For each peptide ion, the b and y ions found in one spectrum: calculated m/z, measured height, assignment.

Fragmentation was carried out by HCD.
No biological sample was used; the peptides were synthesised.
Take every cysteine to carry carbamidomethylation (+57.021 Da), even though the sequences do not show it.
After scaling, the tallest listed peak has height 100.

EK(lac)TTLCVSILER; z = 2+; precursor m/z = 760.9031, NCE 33
175.119 (61) [y1]
304.162 (19) [y2]
330.166 (59) [b2]
417.246 (39) [y3]
431.214 (27) [b3]
452.726 (6) [b7 2+]
530.330 (16) [y4]
532.261 (4) [b4]
617.362 (100) [y5]
716.430 (70) [y6]

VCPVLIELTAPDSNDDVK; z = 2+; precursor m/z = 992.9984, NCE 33
147.113 (7) [y1]
246.181 (9) [y2]
260.106 (46) [b2]
357.159 (29) [b3]
361.208 (4) [y3]
456.228 (13) [b4]
476.235 (5) [y4]
569.312 (16) [b5]
590.278 (7) [y5]
677.310 (32) [y6]
682.396 (7) [b6]
792.337 (5) [y7]
811.438 (3) [b7]
889.390 (100) [y8]
960.427 (37) [y9]
1061.475 (38) [y10]
1174.559 (22) [y11]
1303.601 (30) [y12]
1416.685 (20) [y13]
1529.769 (9) [y14]
1725.891 (5) [y16]

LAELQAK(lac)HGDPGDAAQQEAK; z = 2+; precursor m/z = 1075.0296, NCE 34
147.113 (25) [y1]
185.128 (62) [b2]
218.150 (60) [y2]
314.171 (100) [b3]
475.251 (51) [y4]
745.384 (48) [y7]
1014.485 (92) [y10]
1135.574 (29) [b10]

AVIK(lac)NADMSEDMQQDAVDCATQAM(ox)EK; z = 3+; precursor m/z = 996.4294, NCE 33
147.113 (77) [y1]
171.113 (85) [b2]
423.191 (71) [y3]
484.313 (100) [b4]
494.228 (75) [y4]
622.286 (58) [y5]
723.334 (71) [y6]
784.420 (62) [b7]

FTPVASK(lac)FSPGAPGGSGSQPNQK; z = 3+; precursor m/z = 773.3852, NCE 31
147.113 (16) [y1]
195.111 (1) [y3 2+]
249.123 (14) [b2]
275.171 (6) [y2]
346.176 (7) [b3]
389.214 (4) [y3]
423.209 (5) [y8 2+]
445.245 (6) [b4]
480.231 (3) [y10 2+]
486.267 (47) [y4]
516.282 (4) [b5]
519.269 (1) [b9 2+]
528.757 (100) [y11 2+]
564.276 (7) [y12 2+]
592.786 (2) [y13 2+]
596.306 (1) [b11 2+]
641.313 (24) [y14 2+]
680.351 (1) [b13 2+]
684.829 (3) [y15 2+]
701.358 (5) [y6]
758.379 (10) [y7]
803.430 (3) [b7]
845.411 (10) [y8]
901.937 (1) [y18 2+]
902.433 (16) [y9]
950.498 (3) [b8]
959.454 (26) [y10]
1035.516 (2) [y21 2+]
1056.507 (49) [y11]
1127.544 (3) [y12]
1184.565 (7) [y13]
1191.604 (5) [b11]
1262.642 (2) [b12]
1281.618 (6) [y14]
1515.719 (2) [y16]

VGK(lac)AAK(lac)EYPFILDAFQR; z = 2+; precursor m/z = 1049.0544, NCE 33
157.097 (2) [b2]
175.119 (13) [y1]
303.178 (5) [y2]
357.213 (43) [b3]
428.250 (15) [b4]
450.246 (5) [y3]
499.287 (10) [b5]
521.283 (42) [y4]
636.310 (12) [y5]
699.404 (4) [b6]
749.394 (18) [y6]
828.446 (5) [b7]
862.478 (7) [y7]
991.509 (3) [b8]
1009.547 (7) [y8]
1106.599 (100) [y9]
1269.663 (63) [y10]
1398.705 (55) [y11]
1598.821 (33) [y12]
1669.858 (25) [y13]
1740.896 (15) [y14]

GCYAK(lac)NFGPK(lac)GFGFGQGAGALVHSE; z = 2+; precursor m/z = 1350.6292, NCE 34
235.092 (7) [y2]
372.151 (100) [y3]
452.160 (8) [b4]
471.220 (21) [y4]
584.304 (19) [y5]
712.362 (31) [y7]
783.400 (14) [y8]
840.421 (45) [y9]
968.480 (9) [y10]
970.409 (20) [b8]
1025.501 (39) [y11]
1172.569 (12) [y12]
1229.591 (39) [y13]
1376.659 (15) [y14]
1433.681 (36) [y15]
1730.850 (11) [y17]
1787.871 (24) [y18]

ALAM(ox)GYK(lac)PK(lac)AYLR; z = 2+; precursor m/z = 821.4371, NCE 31
175.119 (25) [y1]
185.128 (22) [b2]
256.166 (39) [b3]
288.203 (11) [y2]
403.201 (9) [b4]
410.240 (5) [y6 2+]
451.266 (10) [y3]
460.222 (2) [b5]
510.298 (10) [y7 2+]
522.303 (10) [y4]
623.286 (5) [b6]
693.858 (2) [y10 2+]
722.420 (5) [y5]
729.376 (3) [y11 2+]
819.472 (100) [y6]
823.402 (3) [b7]
920.455 (1) [b8]
1019.588 (36) [y7]
1182.652 (14) [y8]
1191.608 (1) [b10]
1239.673 (42) [y9]
1386.709 (4) [y10]
1457.746 (1) [y11]

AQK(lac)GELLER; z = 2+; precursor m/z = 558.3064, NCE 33
175.119 (17) [y1]
200.103 (22) [b2]
304.162 (10) [y2]
400.219 (15) [b3]
417.246 (10) [y3]
457.241 (1) [b4]
458.759 (9) [y7 2+]
522.788 (2) [y8 2+]
530.330 (18) [y4]
586.283 (1) [b5]
659.372 (10) [y5]
699.367 (2) [b6]
716.394 (96) [y6]
916.510 (100) [y7]

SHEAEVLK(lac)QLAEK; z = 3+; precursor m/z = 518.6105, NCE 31
147.113 (43) [y1]
225.098 (36) [b2]
230.642 (1) [y4 2+]
276.155 (20) [y2]
277.614 (2) [b5 2+]
294.671 (2) [y5 2+]
327.148 (1) [b6 2+]
347.193 (42) [y3]
354.141 (25) [b3]
394.729 (17) [y6 2+]
425.178 (32) [b4]
451.271 (10) [y7 2+]
460.277 (40) [y4]
483.748 (8) [b8 2+]
500.806 (1) [y8 2+]
547.777 (2) [b9 2+]
554.221 (95) [b5]
565.327 (1) [y9 2+]
588.335 (52) [y5]
604.320 (5) [b10 2+]
639.838 (1) [b11 2+]
653.289 (100) [b6]
704.359 (1) [b12 2+]
766.373 (37) [b7]
788.451 (87) [y6]
901.535 (19) [y7]
966.489 (3) [b8]
1000.604 (1) [y8]
1094.548 (6) [b9]
1129.646 (1) [y9]
1207.632 (1) [b10]

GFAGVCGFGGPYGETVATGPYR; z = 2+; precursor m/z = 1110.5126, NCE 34
175.119 (59) [y1]
205.097 (11) [b2]
276.134 (23) [b3]
333.156 (21) [b4]
435.235 (10) [y3]
492.257 (22) [y4]
593.304 (15) [y5]
655.822 (16) [y12 2+]
664.341 (38) [y6]
763.410 (17) [y7]
864.457 (31) [y8]
1050.521 (39) [y10]
1310.638 (53) [y12]
1367.659 (40) [y13]
1424.680 (100) [y14]
1571.749 (18) [y15]
1628.770 (39) [y16]
1788.801 (45) [y17]

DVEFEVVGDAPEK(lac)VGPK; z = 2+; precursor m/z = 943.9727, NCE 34
147.113 (16) [y1]
215.103 (40) [b2]
244.166 (20) [y2]
301.187 (36) [y3]
344.145 (71) [b3]
400.255 (27) [y4]
491.214 (32) [b4]
600.372 (16) [y5]
620.256 (35) [b5]
719.325 (18) [b6]
826.467 (48) [y7]
897.504 (45) [y8]
1012.531 (18) [y9]
1069.552 (100) [y10]
1168.621 (68) [y11]
1267.689 (18) [y12]
1396.732 (7) [y13]

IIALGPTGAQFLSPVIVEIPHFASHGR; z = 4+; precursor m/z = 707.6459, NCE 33
175.119 (16) [y1]
227.175 (22) [b2]
232.140 (2) [y2]
298.213 (19) [b3]
406.202 (5) [y7 2+]
411.297 (3) [b4]
454.728 (16) [y8 2+]
456.231 (5) [y4]
468.318 (4) [b5]
511.270 (3) [y9 2+]
520.288 (10) [y14 3+]
527.268 (11) [y5]
575.791 (5) [y10 2+]
625.325 (11) [y11 2+]
674.337 (10) [y6]
681.867 (23) [y12 2+]
723.440 (5) [b8]
731.402 (6) [y13 2+]
779.928 (22) [y14 2+]
794.477 (4) [b9]
811.396 (6) [y7]
823.444 (13) [y15 2+]
879.986 (8) [y16 2+]
908.449 (100) [y8]
922.536 (15) [b10]
953.520 (4) [y17 2+]
1021.533 (17) [y9]
1069.604 (12) [b11]
1150.575 (21) [y10]
1249.644 (17) [y11]
1362.728 (9) [y12]
1558.849 (3) [y14]

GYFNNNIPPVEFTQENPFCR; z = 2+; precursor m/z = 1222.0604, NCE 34
175.119 (8) [y1]
579.271 (9) [y4]
693.314 (11) [y5]
762.351 (3) [y12 2+]
810.877 (20) [y13 2+]
823.373 (6) [b7]
950.415 (5) [y7]
1198.531 (8) [y9]
1327.574 (6) [y10]
1523.695 (12) [y12]
1620.748 (100) [y13]
1621.765 (69) [b14]